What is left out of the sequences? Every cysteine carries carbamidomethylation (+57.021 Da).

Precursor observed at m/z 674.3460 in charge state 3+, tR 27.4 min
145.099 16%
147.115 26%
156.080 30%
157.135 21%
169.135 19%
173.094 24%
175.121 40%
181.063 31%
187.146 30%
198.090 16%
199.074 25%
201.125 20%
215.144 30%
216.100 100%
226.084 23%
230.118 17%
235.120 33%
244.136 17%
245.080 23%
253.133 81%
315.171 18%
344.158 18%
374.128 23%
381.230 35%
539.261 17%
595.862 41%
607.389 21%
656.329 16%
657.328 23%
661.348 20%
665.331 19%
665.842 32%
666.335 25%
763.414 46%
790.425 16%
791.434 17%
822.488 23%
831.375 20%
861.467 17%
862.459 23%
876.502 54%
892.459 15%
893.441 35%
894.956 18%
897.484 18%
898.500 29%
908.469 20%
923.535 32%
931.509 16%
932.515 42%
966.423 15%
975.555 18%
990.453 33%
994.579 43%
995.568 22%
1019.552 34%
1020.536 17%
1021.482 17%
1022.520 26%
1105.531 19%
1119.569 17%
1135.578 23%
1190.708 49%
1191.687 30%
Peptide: SQQNDEEPVATSQLLKPH [0.99]
Modifications: none
Elemental formula: C85H137N25O32
Calculated mass: 2019.9861 Da
Intensity explained: 33%
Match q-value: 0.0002
Species: Homo sapiens
Annotation: 156.080 y1 | 198.090 b2-H2O | 199.074 b2-NH3 | 216.100 b2 | 235.120 y2-H2O | 253.133 y2 | 344.158 b3 | 381.230 y3 | 595.862 y11 2+ | 607.389 y5 | 822.488 y7 | 894.956 y16-NH3 2+ | 923.535 y8 | 994.579 y9 | 1190.708 y11

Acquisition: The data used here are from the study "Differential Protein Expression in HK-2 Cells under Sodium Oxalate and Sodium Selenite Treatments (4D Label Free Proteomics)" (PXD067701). Biological source: Homo sapiens. Recorded for this sample: strain: HK-2; material: cells. The proteins had been digested by trypsin. MS/MS on Q Exactive, fragmentation by HCD.